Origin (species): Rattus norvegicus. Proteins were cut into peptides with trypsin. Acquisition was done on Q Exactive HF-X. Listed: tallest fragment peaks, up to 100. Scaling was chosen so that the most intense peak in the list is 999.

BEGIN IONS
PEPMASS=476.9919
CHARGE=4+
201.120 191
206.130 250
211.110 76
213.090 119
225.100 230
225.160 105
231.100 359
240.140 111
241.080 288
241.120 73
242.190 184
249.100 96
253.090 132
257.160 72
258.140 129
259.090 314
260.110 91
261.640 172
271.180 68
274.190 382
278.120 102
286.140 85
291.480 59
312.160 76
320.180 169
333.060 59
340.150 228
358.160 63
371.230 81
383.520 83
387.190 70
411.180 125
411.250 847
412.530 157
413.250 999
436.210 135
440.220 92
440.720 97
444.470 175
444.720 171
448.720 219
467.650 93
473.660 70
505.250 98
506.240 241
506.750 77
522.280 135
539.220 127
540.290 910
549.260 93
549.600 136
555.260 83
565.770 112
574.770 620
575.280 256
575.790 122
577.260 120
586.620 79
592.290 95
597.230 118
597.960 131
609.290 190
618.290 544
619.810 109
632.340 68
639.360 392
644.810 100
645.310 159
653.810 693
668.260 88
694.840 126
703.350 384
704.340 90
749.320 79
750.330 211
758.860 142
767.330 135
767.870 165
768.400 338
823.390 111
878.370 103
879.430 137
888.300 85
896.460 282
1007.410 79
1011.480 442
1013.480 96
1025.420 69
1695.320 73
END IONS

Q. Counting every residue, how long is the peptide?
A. Residue count: 16.

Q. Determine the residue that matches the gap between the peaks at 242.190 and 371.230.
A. The match is glutamate (E): gap 129.040, residue mass 129.043.

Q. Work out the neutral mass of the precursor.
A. The value is 1903.938 Da, the product of (m/z − 1.00728) and 4.

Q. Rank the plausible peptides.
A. LKEEVASHDQEVEHVR
P(correct): 0.99
Next best: none

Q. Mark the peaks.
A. 206.130 y(3)^2, 225.100 internal SH, 225.160 b(2)-NH3, 242.190 b(2), 257.160 y(2)-NH3, 261.640 y(4)-H2O^2, 274.190 y(2), 320.180 y(5)^2, 340.150 internal EEV-H2O, 358.160 internal EEV, 371.230 b(3), 383.520 y(9)^3, 387.190 internal KEE, 411.250 y(3), 412.530 y(10)^3, 436.210 y(11)^3, 440.220 y(7)-NH3^2, 440.720 y(7)-NH3^2+i, 448.720 y(15)^4, 505.250 b(9)^2, 506.240 y(8)^2, 522.280 y(4)-H2O, 540.290 y(4), 555.260 y(14)^3, 565.770 y(9)-H2O^2, 574.770 y(9)^2, 597.960 y(15)^3, 609.290 y(10)-H2O^2, 618.290 y(10)^2, 639.360 y(5), 644.810 y(11)-H2O^2, 653.810 y(11)^2, 694.840 y(12)-NH3^2, 703.350 y(12)^2, 758.860 y(13)-H2O^2, 767.870 y(13)^2, 768.400 y(6), 823.390 y(14)-H2O^2, 879.430 y(7)-NH3, 896.460 y(7), 1011.480 y(8)